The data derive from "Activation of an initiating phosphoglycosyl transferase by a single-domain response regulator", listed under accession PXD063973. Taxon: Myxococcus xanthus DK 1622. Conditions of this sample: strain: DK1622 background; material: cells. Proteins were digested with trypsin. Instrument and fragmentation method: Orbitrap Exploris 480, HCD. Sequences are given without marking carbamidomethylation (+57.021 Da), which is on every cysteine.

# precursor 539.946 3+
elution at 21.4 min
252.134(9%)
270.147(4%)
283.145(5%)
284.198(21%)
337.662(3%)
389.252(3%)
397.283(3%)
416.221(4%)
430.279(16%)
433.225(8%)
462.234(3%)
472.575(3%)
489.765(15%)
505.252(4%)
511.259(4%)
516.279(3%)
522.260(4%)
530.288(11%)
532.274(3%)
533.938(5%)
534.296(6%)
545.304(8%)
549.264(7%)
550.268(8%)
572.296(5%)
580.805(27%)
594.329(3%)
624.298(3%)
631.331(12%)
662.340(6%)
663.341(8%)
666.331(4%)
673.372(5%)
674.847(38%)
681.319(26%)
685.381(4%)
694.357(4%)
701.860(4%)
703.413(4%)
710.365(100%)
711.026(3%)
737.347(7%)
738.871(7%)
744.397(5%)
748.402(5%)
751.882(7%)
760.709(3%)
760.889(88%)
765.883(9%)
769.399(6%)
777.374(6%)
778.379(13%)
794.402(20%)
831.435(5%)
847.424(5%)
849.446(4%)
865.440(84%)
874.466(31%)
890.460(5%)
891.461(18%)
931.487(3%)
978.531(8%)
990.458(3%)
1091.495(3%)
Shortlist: not identified
Precursor neutral mass: 1616.816 Da